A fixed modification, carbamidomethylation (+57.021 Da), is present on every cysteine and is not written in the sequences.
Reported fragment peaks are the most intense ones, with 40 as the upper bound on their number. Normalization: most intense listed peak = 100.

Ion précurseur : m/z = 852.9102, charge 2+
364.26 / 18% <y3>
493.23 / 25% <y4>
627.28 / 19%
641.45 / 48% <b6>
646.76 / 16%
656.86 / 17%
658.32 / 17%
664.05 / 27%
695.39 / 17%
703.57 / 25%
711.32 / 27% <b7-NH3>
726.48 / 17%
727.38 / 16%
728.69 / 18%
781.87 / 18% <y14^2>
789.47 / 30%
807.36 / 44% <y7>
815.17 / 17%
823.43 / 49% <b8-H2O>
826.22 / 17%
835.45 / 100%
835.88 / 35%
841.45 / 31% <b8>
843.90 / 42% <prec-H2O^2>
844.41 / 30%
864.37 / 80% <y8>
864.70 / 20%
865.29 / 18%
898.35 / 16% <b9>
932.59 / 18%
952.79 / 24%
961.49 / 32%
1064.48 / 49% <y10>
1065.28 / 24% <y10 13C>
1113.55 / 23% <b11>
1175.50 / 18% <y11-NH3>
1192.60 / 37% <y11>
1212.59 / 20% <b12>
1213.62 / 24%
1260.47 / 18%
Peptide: AAEQLQSLGSQVEGCK (very strong)
Modified residues: only the fixed ones
Elemental formula: C69H117N21O27S
Calculated mass: 1703.8148 Da
Explained intensity: 50%
Bond coverage: 8 of 15
Source protein: Uncharacterized protein (AB1Y20_000722, A0AB34K5L2)
Protein positions: 108-123
Species: Prymnesium parvum

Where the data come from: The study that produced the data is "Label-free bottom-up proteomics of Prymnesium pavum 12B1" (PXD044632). Organism: Prymnesium parvum. Recorded for this sample: strain: 12B1; material: lyophilized cell pellet; extract: tryptic peptides (urea/SDS lysate). Cleaved with trypsin. The peptide ions were fragmented by CID; the mass spectrometer was Orbitrap Fusion. MS2 resolution: low (0.5 m/z tolerance).